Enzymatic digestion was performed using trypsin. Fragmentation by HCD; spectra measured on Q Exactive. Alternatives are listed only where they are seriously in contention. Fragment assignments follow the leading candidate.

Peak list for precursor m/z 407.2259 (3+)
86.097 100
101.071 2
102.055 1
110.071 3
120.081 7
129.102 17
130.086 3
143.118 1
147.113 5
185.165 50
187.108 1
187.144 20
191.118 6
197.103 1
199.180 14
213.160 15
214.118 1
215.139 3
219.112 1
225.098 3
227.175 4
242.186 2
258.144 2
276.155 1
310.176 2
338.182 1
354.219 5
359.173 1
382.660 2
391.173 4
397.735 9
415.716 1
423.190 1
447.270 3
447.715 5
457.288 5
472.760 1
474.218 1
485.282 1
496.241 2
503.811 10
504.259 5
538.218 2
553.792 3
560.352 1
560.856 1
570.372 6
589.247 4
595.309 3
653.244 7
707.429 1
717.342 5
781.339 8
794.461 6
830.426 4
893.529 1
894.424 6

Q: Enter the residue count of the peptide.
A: Residues: 10.

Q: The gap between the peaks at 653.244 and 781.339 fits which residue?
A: The observed gap, 128.095, agrees with the residue mass of lysine (K), 128.095.

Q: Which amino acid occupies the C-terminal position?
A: Lysine (K)

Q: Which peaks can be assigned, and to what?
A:
mz,ion
86.097,immonium L/I
185.165,a2+
129.102,y1-H2O+
213.160,b2+
199.180,int(IL-CO)
781.339,y6+
653.244,y5+
894.424,y7+
447.715,y7++
717.342,y6-CH4SO+
504.259,y8++
147.113,y1+
227.175,int(IL)
391.173,y6++
830.426,y7-CH4SO+
589.247,y5-CH4SO+
130.086,y1-NH3+
553.792,y9++
382.660,y6-NH3++
538.218,y4+
242.186,int(LK)
258.144,y2-H2O+
415.716,y7-CH4SO++
276.155,y2+
472.760,b8++
102.055,immonium E
423.190,y3+
474.218,y4-CH4SO+
359.173,y6-CH4SO++

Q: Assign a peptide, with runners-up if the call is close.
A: IVILKDDM[Oxidation]EK
Reliability: 98%
Likely also present: TILVSHLGRPK (3+), giving b2+ 215.139, y4+ 457.288, y5+ 570.372, y6+ 707.429, y7+ 794.461, y8+ 893.529